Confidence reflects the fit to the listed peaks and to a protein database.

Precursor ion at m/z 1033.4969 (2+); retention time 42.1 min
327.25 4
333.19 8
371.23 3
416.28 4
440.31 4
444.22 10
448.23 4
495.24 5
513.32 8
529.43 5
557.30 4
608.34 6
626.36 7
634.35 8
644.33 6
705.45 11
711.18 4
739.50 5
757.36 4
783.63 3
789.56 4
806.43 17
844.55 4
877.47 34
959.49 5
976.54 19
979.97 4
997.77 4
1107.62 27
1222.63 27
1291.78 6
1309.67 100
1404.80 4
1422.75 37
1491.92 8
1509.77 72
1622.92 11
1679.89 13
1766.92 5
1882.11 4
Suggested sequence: no reliable match
Precursor neutral mass: 2064.979 Da

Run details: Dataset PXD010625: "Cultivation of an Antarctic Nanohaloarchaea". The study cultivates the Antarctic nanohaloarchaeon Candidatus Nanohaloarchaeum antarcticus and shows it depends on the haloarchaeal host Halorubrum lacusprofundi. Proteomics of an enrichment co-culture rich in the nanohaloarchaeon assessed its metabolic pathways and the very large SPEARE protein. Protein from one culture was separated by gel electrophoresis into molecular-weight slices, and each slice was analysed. Protein digestion was performed with trypsin. Recorded on Orbitrap Fusion Lumos. Fragment m/z values are accurate only to about 0.5.